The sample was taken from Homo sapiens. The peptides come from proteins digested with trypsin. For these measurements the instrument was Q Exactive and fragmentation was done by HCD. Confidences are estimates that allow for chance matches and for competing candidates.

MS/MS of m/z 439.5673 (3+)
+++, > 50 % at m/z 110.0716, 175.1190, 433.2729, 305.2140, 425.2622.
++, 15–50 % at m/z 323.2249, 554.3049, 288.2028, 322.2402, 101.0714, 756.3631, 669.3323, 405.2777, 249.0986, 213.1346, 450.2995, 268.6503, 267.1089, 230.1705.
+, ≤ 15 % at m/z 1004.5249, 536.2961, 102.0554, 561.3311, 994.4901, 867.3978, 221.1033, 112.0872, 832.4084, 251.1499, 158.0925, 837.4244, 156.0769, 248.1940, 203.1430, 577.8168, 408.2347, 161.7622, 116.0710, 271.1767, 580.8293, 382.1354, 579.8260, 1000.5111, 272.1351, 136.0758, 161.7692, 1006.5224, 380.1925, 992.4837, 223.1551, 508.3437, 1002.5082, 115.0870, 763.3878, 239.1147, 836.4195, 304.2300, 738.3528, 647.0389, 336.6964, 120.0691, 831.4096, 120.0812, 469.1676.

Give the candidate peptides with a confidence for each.
[TMTpro]-QQSN[Deamidated]EHLR - 0.99

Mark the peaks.
175.1190 → y1
288.2028 → y2
425.2622 → y3
213.1346 → y3^2
554.3049 → y4
669.3323 → y5
756.3631 → y6
433.2729 → b1
561.3311 → b2
763.3878 → b4
158.0925 → y1-NH3
271.1767 → y2-NH3
408.2347 → y3-NH3
536.2961 → y4-H2O
268.6503 → y4-H2O^2
738.3528 → y6-H2O
867.3978 → y7-NH3
405.2777 → a1
223.1551 → internal HL-CO
239.1147 → internal EH-CO
249.0986 → internal EH-H2O
251.1499 → internal HL
267.1089 → internal EH
380.1925 → internal EHL
382.1354 → internal N[Deamidated]EH
469.1676 → internal SN[Deamidated]EH
101.0714 → immonium Q
102.0554 → immonium E
110.0716 → immonium H
112.0872 → immonium R-NH3
305.2140 → tag ion